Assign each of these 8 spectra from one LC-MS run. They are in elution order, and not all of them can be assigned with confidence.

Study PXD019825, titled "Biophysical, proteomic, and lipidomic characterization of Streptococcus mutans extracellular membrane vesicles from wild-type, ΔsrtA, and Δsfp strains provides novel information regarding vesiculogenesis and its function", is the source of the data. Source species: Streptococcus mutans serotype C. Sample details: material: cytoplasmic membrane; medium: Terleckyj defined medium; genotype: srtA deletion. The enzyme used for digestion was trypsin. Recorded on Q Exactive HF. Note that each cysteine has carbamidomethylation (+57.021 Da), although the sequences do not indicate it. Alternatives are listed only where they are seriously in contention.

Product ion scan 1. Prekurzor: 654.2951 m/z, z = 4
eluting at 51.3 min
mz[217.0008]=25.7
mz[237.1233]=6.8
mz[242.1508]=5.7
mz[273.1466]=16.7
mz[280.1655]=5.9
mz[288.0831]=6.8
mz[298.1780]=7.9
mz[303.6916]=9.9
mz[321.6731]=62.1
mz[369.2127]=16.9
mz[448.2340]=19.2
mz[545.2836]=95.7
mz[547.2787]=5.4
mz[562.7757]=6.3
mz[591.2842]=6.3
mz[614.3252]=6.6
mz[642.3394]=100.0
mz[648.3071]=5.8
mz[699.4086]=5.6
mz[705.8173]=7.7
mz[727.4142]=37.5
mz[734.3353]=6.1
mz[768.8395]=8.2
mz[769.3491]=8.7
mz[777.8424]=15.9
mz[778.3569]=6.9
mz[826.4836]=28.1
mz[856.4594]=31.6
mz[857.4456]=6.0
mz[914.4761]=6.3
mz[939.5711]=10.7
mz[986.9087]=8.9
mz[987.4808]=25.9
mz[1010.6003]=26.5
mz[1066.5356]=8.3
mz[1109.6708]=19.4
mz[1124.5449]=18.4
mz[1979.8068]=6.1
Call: NRETLIEMHGNN[Deamidated]GSMDGDPPAAMR (0.95)
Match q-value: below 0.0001
Peak annotations:
mz[217.0008]=25.7 n/a
mz[237.1233]=6.8 n/a
mz[242.1508]=5.7 n/a
mz[273.1466]=16.7 y5++
mz[280.1655]=5.9 n/a
mz[288.0831]=6.8 int(DGD)
mz[298.1780]=7.9 n/a
mz[303.6916]=9.9 n/a
mz[321.6731]=62.1 y6++
mz[369.2127]=16.9 n/a
mz[448.2340]=19.2 y4
mz[545.2836]=95.7 y5
mz[547.2787]=5.4 n/a
mz[562.7757]=6.3 b9++
mz[591.2842]=6.3 b10++
mz[614.3252]=6.6 b5
mz[642.3394]=100.0 y6
mz[648.3071]=5.8 b11++
mz[699.4086]=5.6 n/a
mz[705.8173]=7.7 b12++
mz[727.4142]=37.5 b6
mz[734.3353]=6.1 b13++
mz[768.8395]=8.2 b14-H2O++
mz[769.3491]=8.7 b14-NH3++
mz[777.8424]=15.9 b14++
mz[778.3569]=6.9 n/a
mz[826.4836]=28.1 n/a
mz[856.4594]=31.6 b7
mz[857.4456]=6.0 n/a
mz[914.4761]=6.3 n/a
mz[939.5711]=10.7 n/a
mz[986.9087]=8.9 b18++
mz[987.4808]=25.9 b8
mz[1010.6003]=26.5 n/a
mz[1066.5356]=8.3 n/a
mz[1109.6708]=19.4 n/a
mz[1124.5449]=18.4 b9
mz[1979.8068]=6.1 n/a

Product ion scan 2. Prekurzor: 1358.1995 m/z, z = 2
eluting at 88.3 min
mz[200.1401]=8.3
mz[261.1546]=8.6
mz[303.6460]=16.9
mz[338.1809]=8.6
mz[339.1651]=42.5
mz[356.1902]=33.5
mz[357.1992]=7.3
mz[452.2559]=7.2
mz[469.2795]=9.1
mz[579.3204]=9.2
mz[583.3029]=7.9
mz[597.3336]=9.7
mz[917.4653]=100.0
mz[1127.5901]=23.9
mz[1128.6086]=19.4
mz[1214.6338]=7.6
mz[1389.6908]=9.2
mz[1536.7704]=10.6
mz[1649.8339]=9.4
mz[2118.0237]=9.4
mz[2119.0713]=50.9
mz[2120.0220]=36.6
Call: not identified

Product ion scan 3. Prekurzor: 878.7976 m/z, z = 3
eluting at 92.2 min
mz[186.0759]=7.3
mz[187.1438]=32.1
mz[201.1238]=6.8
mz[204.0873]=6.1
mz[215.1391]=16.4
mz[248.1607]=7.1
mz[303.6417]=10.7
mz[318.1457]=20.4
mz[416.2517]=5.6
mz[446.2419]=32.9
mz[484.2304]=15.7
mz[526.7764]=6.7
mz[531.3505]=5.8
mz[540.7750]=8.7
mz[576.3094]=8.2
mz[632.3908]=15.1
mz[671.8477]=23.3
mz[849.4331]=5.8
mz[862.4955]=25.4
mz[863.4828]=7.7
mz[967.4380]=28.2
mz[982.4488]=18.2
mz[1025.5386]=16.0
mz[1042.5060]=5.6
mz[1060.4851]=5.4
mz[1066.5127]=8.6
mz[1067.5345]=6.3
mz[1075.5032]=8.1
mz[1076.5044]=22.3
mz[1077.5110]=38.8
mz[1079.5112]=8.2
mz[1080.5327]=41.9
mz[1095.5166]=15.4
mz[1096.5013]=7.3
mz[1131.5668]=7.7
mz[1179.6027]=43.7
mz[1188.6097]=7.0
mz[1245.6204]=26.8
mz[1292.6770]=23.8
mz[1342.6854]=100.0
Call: FKN[Deamidated]KDFDAIVIPGYYTETGLITK (0.80)
Peak annotations:
mz[186.0759]=7.3 n/a
mz[187.1438]=32.1 int(IT-CO)
mz[201.1238]=6.8 n/a
mz[204.0873]=6.1 n/a
mz[215.1391]=16.4 int(IT)
mz[248.1607]=7.1 y2
mz[303.6417]=10.7 n/a
mz[318.1457]=20.4 int(PGY)
mz[416.2517]=5.6 n/a
mz[446.2419]=32.9 n/a
mz[484.2304]=15.7 b8++
mz[526.7764]=6.7 n/a
mz[531.3505]=5.8 y5
mz[540.7750]=8.7 b9++
mz[576.3094]=8.2 n/a
mz[632.3908]=15.1 y6
mz[671.8477]=23.3 y12++
mz[849.4331]=5.8 n/a
mz[862.4955]=25.4 y8
mz[863.4828]=7.7 n/a
mz[967.4380]=28.2 b8
mz[982.4488]=18.2 n/a
mz[1025.5386]=16.0 y9
mz[1042.5060]=5.6 n/a
mz[1060.4851]=5.4 n/a
mz[1066.5127]=8.6 n/a
mz[1067.5345]=6.3 n/a
mz[1075.5032]=8.1 n/a
mz[1076.5044]=22.3 n/a
mz[1077.5110]=38.8 n/a
mz[1079.5112]=8.2 n/a
mz[1080.5327]=41.9 b9
mz[1095.5166]=15.4 n/a
mz[1096.5013]=7.3 n/a
mz[1131.5668]=7.7 n/a
mz[1179.6027]=43.7 b10
mz[1188.6097]=7.0 y10
mz[1245.6204]=26.8 y11
mz[1292.6770]=23.8 b11
mz[1342.6854]=100.0 y12

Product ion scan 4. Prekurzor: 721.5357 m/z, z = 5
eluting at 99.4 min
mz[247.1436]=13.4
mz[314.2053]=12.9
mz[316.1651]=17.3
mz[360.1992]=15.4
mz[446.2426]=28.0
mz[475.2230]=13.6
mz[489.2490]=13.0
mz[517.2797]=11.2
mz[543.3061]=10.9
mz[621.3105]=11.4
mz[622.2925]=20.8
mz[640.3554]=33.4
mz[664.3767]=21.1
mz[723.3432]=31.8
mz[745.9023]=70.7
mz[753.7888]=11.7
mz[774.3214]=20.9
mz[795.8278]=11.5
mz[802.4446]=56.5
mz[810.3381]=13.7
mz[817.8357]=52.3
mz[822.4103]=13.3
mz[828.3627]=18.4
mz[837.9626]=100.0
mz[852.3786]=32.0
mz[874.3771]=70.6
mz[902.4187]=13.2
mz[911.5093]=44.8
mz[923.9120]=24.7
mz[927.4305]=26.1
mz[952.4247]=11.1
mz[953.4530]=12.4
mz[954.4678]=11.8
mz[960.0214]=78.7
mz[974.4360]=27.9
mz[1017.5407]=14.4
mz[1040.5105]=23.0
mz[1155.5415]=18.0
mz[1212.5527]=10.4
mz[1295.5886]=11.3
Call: not identified

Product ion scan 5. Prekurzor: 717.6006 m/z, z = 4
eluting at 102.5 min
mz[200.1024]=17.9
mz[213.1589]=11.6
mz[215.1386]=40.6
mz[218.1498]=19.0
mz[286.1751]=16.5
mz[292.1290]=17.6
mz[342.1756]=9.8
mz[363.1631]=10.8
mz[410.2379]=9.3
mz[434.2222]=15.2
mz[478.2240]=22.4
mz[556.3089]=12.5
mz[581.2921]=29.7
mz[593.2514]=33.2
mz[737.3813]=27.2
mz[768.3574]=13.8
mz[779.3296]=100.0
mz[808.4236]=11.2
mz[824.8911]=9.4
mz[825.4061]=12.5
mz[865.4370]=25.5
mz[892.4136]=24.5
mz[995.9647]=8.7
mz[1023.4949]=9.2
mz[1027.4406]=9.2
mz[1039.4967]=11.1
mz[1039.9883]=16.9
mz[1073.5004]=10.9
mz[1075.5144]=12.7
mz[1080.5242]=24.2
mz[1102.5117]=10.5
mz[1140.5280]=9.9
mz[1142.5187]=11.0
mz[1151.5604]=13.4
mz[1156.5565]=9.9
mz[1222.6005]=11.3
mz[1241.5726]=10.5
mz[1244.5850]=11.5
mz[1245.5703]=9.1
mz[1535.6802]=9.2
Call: TIAAAQYASGADVIYQAAGGTGAGVFSEAK plus a sodium ion in place of a proton (+21.982 Da), site not determined (0.90)
Peak annotations:
mz[200.1024]=17.9 int(AQ)
mz[213.1589]=11.6 int(VI)
mz[215.1386]=40.6 b2
mz[218.1498]=19.0 y2
mz[286.1751]=16.5 b3
mz[292.1290]=17.6 int(QY)
mz[342.1756]=9.8 int(AAAQ)
mz[363.1631]=10.8 int(AQY)
mz[410.2379]=9.3 b5-H2O
mz[434.2222]=15.2 y4
mz[478.2240]=22.4 n/a
mz[556.3089]=12.5 b6
mz[581.2921]=29.7 y5
mz[593.2514]=33.2 n/a
mz[737.3813]=27.2 y7
mz[768.3574]=13.8 n/a
mz[779.3296]=100.0 n/a
mz[808.4236]=11.2 y8
mz[824.8911]=9.4 n/a
mz[825.4061]=12.5 n/a
mz[865.4370]=25.5 y9
mz[892.4136]=24.5 n/a
mz[995.9647]=8.7 y21++
mz[1023.4949]=9.2 y11
mz[1027.4406]=9.2 n/a
mz[1039.4967]=11.1 y22++
mz[1039.9883]=16.9 n/a
mz[1073.5004]=10.9 n/a
mz[1075.5144]=12.7 n/a
mz[1080.5242]=24.2 y12
mz[1102.5117]=10.5 n/a
mz[1140.5280]=9.9 n/a
mz[1142.5187]=11.0 b12
mz[1151.5604]=13.4 y13
mz[1156.5565]=9.9 y24++
mz[1222.6005]=11.3 y14
mz[1241.5726]=10.5 b13
mz[1244.5850]=11.5 n/a
mz[1245.5703]=9.1 n/a
mz[1535.6802]=9.2 n/a

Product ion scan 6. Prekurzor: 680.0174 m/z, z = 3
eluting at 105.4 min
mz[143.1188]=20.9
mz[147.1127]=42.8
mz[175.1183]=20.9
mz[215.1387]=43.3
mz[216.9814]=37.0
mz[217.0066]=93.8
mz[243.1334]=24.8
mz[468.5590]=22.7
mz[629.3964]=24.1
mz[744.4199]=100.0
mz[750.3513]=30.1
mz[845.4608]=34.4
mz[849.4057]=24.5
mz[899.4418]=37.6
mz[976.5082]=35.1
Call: IEAGTFMVAAAMTN[Deamidated]GNVLVK (0.90)
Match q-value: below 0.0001
Peak annotations:
mz[143.1188]=20.9 n/a
mz[147.1127]=42.8 y1
mz[175.1183]=20.9 n/a
mz[215.1387]=43.3 a2
mz[216.9814]=37.0 n/a
mz[217.0066]=93.8 n/a
mz[243.1334]=24.8 b2
mz[468.5590]=22.7 n/a
mz[629.3964]=24.1 y6
mz[744.4199]=100.0 y7
mz[750.3513]=30.1 b7
mz[845.4608]=34.4 y8
mz[849.4057]=24.5 b8
mz[899.4418]=37.6 n/a
mz[976.5082]=35.1 y9

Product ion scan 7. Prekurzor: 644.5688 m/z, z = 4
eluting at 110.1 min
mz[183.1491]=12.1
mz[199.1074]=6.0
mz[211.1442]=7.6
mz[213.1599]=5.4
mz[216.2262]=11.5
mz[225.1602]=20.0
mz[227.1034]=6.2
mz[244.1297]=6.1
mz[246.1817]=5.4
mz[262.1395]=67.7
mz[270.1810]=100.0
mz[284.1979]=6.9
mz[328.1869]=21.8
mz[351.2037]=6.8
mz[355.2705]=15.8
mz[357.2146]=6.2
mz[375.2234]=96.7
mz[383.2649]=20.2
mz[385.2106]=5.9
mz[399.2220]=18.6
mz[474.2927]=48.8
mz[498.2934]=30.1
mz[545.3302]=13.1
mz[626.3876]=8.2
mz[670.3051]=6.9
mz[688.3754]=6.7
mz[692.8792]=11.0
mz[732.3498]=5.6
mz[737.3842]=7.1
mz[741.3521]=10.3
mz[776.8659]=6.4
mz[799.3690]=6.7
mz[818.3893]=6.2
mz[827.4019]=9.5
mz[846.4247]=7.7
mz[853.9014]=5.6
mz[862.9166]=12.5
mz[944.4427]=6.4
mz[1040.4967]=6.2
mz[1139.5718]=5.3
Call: FKQVNAYATAPLFYSVGDTLFGK with a calcium ion in place of two protons (+37.947 Da); the site is not settled (0.40)
Peak annotations:
mz[183.1491]=12.1 n/a
mz[199.1074]=6.0 n/a
mz[211.1442]=7.6 n/a
mz[213.1599]=5.4 n/a
mz[216.2262]=11.5 n/a
mz[225.1602]=20.0 n/a
mz[227.1034]=6.2 n/a
mz[244.1297]=6.1 n/a
mz[246.1817]=5.4 n/a
mz[262.1395]=67.7 n/a
mz[270.1810]=100.0 n/a
mz[284.1979]=6.9 n/a
mz[328.1869]=21.8 n/a
mz[351.2037]=6.8 y3
mz[355.2705]=15.8 n/a
mz[357.2146]=6.2 n/a
mz[375.2234]=96.7 n/a
mz[383.2649]=20.2 n/a
mz[385.2106]=5.9 n/a
mz[399.2220]=18.6 n/a
mz[474.2927]=48.8 n/a
mz[498.2934]=30.1 n/a
mz[545.3302]=13.1 n/a
mz[626.3876]=8.2 n/a
mz[670.3051]=6.9 n/a
mz[688.3754]=6.7 b6
mz[692.8792]=11.0 n/a
mz[732.3498]=5.6 y13-H2O++
mz[737.3842]=7.1 n/a
mz[741.3521]=10.3 y13++
mz[776.8659]=6.4 y14++
mz[799.3690]=6.7 n/a
mz[818.3893]=6.2 y15-H2O++
mz[827.4019]=9.5 y15++
mz[846.4247]=7.7 n/a
mz[853.9014]=5.6 y16-H2O++
mz[862.9166]=12.5 y16++
mz[944.4427]=6.4 y17++
mz[1040.4967]=6.2 n/a
mz[1139.5718]=5.3 n/a

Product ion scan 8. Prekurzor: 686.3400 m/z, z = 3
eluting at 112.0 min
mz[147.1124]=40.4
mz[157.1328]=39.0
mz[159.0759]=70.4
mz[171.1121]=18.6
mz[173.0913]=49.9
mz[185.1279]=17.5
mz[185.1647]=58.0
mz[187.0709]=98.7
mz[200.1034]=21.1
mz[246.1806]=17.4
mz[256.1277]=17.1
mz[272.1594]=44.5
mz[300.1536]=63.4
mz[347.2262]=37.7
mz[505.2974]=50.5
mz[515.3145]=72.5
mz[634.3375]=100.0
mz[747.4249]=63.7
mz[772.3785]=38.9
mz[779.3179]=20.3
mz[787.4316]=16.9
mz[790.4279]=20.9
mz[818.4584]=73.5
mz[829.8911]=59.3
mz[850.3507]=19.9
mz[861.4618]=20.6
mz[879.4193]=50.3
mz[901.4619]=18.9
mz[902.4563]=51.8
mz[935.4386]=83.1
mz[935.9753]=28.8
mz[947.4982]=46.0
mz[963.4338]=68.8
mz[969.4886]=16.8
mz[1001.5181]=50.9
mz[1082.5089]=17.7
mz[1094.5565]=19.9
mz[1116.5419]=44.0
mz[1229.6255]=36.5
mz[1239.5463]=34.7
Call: GELVDNEALFEALETGTVK and a sodium ion in place of a proton (+21.982 Da), position not fixed by the fragments (0.90)
Peak annotations:
mz[147.1124]=40.4 y1
mz[157.1328]=39.0 int(AL-CO)
mz[159.0759]=70.4 a2
mz[171.1121]=18.6 n/a
mz[173.0913]=49.9 n/a
mz[185.1279]=17.5 int(AL)
mz[185.1647]=58.0 n/a
mz[187.0709]=98.7 b2
mz[200.1034]=21.1 n/a
mz[246.1806]=17.4 y2
mz[256.1277]=17.1 n/a
mz[272.1594]=44.5 a3
mz[300.1536]=63.4 b3
mz[347.2262]=37.7 y3
mz[505.2974]=50.5 y5
mz[515.3145]=72.5 n/a
mz[634.3375]=100.0 y6
mz[747.4249]=63.7 y7
mz[772.3785]=38.9 y14++
mz[779.3179]=20.3 b7
mz[787.4316]=16.9 n/a
mz[790.4279]=20.9 n/a
mz[818.4584]=73.5 y8
mz[829.8911]=59.3 y15++
mz[850.3507]=19.9 b8
mz[861.4618]=20.6 n/a
mz[879.4193]=50.3 y16++
mz[901.4619]=18.9 n/a
mz[902.4563]=51.8 n/a
mz[935.4386]=83.1 a9
mz[935.9753]=28.8 y17++
mz[947.4982]=46.0 y9
mz[963.4338]=68.8 b9
mz[969.4886]=16.8 n/a
mz[1001.5181]=50.9 n/a
mz[1082.5089]=17.7 n/a
mz[1094.5565]=19.9 y10
mz[1116.5419]=44.0 n/a
mz[1229.6255]=36.5 n/a
mz[1239.5463]=34.7 b11